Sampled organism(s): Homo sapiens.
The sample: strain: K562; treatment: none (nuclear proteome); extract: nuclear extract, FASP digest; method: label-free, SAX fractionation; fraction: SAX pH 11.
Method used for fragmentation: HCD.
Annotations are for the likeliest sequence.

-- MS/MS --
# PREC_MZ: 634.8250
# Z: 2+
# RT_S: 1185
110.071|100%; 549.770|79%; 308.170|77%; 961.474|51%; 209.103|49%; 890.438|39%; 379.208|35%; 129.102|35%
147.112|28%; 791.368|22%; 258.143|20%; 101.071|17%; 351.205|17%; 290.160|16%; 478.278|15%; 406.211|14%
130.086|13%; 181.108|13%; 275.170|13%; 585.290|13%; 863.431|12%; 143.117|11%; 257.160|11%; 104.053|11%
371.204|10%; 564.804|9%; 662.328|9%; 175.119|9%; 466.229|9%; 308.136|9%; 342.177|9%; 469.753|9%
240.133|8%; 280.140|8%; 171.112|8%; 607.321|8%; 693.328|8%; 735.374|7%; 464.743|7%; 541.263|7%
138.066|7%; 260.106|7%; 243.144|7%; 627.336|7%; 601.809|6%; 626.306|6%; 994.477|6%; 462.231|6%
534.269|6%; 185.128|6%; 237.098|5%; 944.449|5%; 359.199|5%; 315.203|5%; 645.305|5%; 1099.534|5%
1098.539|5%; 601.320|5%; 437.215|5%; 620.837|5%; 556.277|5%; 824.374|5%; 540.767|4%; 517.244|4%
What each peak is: imm. H at 110.071; y9 2+ at 549.770; b3 at 308.170; y8 at 961.474; internal AH at 209.103; y7 at 890.438; b4 at 379.208; y1-H2O at 129.102; y1 at 147.112; y6 at 791.368; y2-NH3 at 258.143; imm. Q at 101.071; b3-H2O at 290.160; b5 at 478.278; y3 at 406.211; y1-NH3 at 130.086; internal AH-CO at 181.108; y2 at 275.170; y10 2+ at 585.290; b8 at 863.431; a2 at 143.117; y2-H2O at 257.160; imm. M at 104.053; y5 at 662.328; internal AHA at 280.140; b2 at 171.112; b6 at 607.321; b7 at 735.374; y9-NH3 2+ at 541.263; internal QM at 260.106; precursor-NH3 2+ at 626.306; b9 at 994.477; y4 at 534.269; y8-NH3 at 944.449; y5-NH3 at 645.305; y9 13C at 1099.534; y9 at 1098.539; y7-NH3 2+ at 437.215; y9-H2O 2+ at 540.767; y4-NH3 at 517.244
Best candidate: VAHAVEQQMQK (prob. 99%)
Mods: none
Formula: C53H89N17O17S
Mass error: +0.9 ppm
Matched intensity: 82%
Backbone bonds with an ion: 10 of 10
From protein: Calcium homeostasis endoplasmic reticulum protein (CHERP, Q8IWX8)
Species: Homo sapiens
Order taken from the database: none